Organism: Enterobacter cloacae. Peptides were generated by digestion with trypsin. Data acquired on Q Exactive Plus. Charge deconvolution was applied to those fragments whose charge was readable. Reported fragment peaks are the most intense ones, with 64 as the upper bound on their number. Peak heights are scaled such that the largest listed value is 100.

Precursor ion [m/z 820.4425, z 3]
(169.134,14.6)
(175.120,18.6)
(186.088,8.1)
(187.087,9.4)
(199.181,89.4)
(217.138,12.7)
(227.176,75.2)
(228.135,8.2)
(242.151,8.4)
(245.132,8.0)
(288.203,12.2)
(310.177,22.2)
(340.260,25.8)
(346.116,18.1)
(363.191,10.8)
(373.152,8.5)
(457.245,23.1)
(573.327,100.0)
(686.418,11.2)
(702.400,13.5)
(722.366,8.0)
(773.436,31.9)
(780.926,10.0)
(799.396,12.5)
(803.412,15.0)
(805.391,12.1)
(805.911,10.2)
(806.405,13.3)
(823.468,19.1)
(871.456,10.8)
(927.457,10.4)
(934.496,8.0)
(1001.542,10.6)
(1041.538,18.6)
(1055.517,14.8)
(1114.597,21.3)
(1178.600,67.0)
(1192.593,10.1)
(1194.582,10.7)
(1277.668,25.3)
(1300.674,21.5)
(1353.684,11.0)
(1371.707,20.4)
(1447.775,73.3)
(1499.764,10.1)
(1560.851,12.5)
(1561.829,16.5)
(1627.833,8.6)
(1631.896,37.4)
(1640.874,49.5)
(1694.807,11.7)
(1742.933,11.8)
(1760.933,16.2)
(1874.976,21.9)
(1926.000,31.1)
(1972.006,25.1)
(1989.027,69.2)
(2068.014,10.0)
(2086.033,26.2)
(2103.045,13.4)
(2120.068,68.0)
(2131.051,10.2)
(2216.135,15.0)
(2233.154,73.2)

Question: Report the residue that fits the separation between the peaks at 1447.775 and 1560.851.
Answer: A gap of 113.076 fits leucine or isoleucine (L/I), residue mass 113.084.

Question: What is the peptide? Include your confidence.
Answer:
1. IILMNNEALGLVHQQQSLFYK (prob. 99%)

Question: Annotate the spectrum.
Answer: 199.181 a2, 227.176 b2, 1447.775 y12, 2233.154 y19, 1989.027 y17, 2120.068 y18, 1178.600 y9, 1631.896 y14, 340.260 b3, 1277.668 y10, 1972.006 y17-NH3, 457.245 y3, 310.177 y2, 1874.976 y16, 1041.538 y8, 1760.933 y15, 2216.135 y19-NH3, 2103.045 y18-NH3, 217.138 internal-LM-CO, 1560.851 y13, 1742.933 y15-H2O, 780.926 y13++, 242.151 internal-ALG, 245.132 internal-LM

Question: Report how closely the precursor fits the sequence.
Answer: m/z (calc) = 820.4420; error = +0.6 ppm.

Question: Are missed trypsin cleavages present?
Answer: No site was missed.